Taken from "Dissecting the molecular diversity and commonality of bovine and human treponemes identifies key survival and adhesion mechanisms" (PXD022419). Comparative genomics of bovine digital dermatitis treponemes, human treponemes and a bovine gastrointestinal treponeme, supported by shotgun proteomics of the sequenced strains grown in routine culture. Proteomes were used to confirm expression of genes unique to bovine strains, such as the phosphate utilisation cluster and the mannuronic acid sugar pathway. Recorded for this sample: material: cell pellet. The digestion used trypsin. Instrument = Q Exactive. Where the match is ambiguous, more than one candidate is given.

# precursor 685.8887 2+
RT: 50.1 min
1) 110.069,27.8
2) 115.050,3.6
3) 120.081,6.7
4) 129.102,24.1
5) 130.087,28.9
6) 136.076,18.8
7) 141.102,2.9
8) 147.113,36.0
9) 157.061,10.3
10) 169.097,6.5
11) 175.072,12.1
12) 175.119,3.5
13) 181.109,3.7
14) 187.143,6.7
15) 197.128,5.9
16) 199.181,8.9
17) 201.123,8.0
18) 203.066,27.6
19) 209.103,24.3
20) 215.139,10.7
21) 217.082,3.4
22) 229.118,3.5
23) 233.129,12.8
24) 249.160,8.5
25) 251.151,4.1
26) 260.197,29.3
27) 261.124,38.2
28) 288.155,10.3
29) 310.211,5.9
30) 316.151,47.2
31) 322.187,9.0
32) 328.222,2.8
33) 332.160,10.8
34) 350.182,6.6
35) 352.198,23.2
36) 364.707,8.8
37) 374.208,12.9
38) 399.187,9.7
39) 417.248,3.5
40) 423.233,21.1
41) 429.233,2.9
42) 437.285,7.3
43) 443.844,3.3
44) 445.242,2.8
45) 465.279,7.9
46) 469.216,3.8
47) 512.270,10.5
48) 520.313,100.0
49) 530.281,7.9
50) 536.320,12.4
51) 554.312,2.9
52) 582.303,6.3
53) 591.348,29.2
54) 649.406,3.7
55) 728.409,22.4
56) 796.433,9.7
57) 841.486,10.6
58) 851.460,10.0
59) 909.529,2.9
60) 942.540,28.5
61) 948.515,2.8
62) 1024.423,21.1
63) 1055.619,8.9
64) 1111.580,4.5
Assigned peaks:
147.113,y1 +K
260.197,y2 +I
520.313,y4 +PY
591.348,y5 +A
728.409,y6 +H
364.707,y6²⁺
841.486,y7 +L
942.540,y8 +T
1055.619,y9 +I
203.066,b2 +SD
316.151,b3 +I
429.233,b4 +I
530.281,b5 +T
851.460,b8 +LHA
948.515,b9 +P
1111.580,b10 +Y
129.102,y1-H2O
130.087,y1-NH3
512.270,b5-H2O
175.072,a2
288.155,a3
141.102,internal-AP-CO
169.097,internal-AP
181.109,internal-HA-CO
187.143,internal-IT-CO
197.128,internal-IT-H2O
201.123,internal-DI-CO
209.103,internal-HA
215.139,internal-IT
229.118,internal-DI
233.129,internal-PY-CO
251.151,internal-LH
261.124,internal-PY
310.211,internal-IIT-H2O
322.187,internal-LHA
328.222,internal-IIT
332.160,internal-APY
352.198,internal-TLH
374.208,internal-PYI
423.233,internal-TLHA
445.242,internal-APYI
465.279,internal-ITLH
469.216,internal-HAPY
110.069,Imm-H
136.076,Imm-Y
Interpretation: SDIITLHAPYIK (confidence 99%)
Molecular formula: C64H103N15O18
Error: +1.7 ppm
Explained intensity: 85%
From protein: 4-phosphoerythronate dehydrogenase (pdxB, A0A0B7GX89)
Protein positions: 199-210